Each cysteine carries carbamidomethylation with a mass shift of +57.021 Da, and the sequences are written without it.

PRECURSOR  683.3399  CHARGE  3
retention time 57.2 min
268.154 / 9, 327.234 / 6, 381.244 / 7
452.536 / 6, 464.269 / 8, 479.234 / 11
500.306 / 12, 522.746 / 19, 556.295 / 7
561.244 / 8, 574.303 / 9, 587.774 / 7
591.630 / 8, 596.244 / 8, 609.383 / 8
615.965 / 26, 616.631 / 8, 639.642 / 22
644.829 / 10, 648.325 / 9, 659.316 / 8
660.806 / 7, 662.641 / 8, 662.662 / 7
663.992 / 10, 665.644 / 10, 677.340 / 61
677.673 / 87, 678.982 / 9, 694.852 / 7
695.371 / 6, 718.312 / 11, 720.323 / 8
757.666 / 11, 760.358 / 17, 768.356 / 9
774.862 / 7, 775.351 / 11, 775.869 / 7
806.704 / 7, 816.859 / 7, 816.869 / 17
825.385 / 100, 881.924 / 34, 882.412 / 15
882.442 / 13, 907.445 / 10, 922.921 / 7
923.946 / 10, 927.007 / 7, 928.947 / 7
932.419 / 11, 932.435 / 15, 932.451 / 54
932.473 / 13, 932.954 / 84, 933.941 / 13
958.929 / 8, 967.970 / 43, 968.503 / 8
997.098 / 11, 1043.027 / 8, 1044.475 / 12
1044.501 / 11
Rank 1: IATLTIDFEHFENDLNR 99%
Elemental formula: C91H138N24O30 | Monoisotopic mass: 2047.0011 Da | Error: -1.6 ppm | Share of listed intensity explained: 58% | Bonds covered: 9 of 16 | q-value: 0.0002 | Protein: Uncharacterized protein (NEF87_004556, A0ABY6I0C3) | Residues: 364-380 | Species: Candidatus Lokiarchaeum | Residues the ladder does not order: F8-E9, H10-F11, E12-R17
Matched peaks:
268.154 / 9 = n/a, 327.234 / 6 = n/a, 381.244 / 7 = b4-H2O
452.536 / 6 = n/a, 464.269 / 8 = n/a, 479.234 / 11 = n/a
500.306 / 12 = b5, 522.746 / 19 = y8^2, 556.295 / 7 = n/a
561.244 / 8 = int(FEHF), 574.303 / 9 = n/a, 587.774 / 7 = n/a
591.630 / 8 = n/a, 596.244 / 8 = n/a, 609.383 / 8 = n/a
615.965 / 26 = n/a, 616.631 / 8 = n/a, 639.642 / 22 = n/a
644.829 / 10 = b11^2, 648.325 / 9 = n/a, 659.316 / 8 = n/a
660.806 / 7 = y10^2, 662.641 / 8 = n/a, 662.662 / 7 = n/a
663.992 / 10 = n/a, 665.644 / 10 = n/a, 677.340 / 61 = p-H2O^3
677.673 / 87 = p-NH3^3, 678.982 / 9 = n/a, 694.852 / 7 = n/a
695.371 / 6 = n/a, 718.312 / 11 = y11^2, 720.323 / 8 = n/a
757.666 / 11 = n/a, 760.358 / 17 = y6, 768.356 / 9 = n/a
774.862 / 7 = y12^2, 775.351 / 11 = n/a, 775.869 / 7 = n/a
806.704 / 7 = n/a, 816.859 / 7 = n/a, 816.869 / 17 = y13-NH3^2
825.385 / 100 = y13^2, 881.924 / 34 = y14^2, 882.412 / 15 = n/a
882.442 / 13 = n/a, 907.445 / 10 = n/a, 922.921 / 7 = n/a
923.946 / 10 = y15-NH3^2, 927.007 / 7 = n/a, 928.947 / 7 = b16-NH3^2
932.419 / 11 = n/a, 932.435 / 15 = n/a, 932.451 / 54 = y15^2
932.473 / 13 = n/a, 932.954 / 84 = y15^2 13C, 933.941 / 13 = n/a
958.929 / 8 = n/a, 967.970 / 43 = y16^2, 968.503 / 8 = n/a
997.098 / 11 = n/a, 1043.027 / 8 = n/a, 1044.475 / 12 = y8
1044.501 / 11 = n/a

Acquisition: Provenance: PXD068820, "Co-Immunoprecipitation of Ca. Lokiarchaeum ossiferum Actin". In terms of species, the sample is from Candidatus Lokiarchaeum ossiferum. Sample conditions: material: formaldehyde-crosslinked cell lysate; treatment: anti-Lokiactin antibody pull-down; extract: immunoprecipitation, on-bead digest. The proteins had been digested by trypsin. The mass spectrometer used for acquisition was timsTOF HT.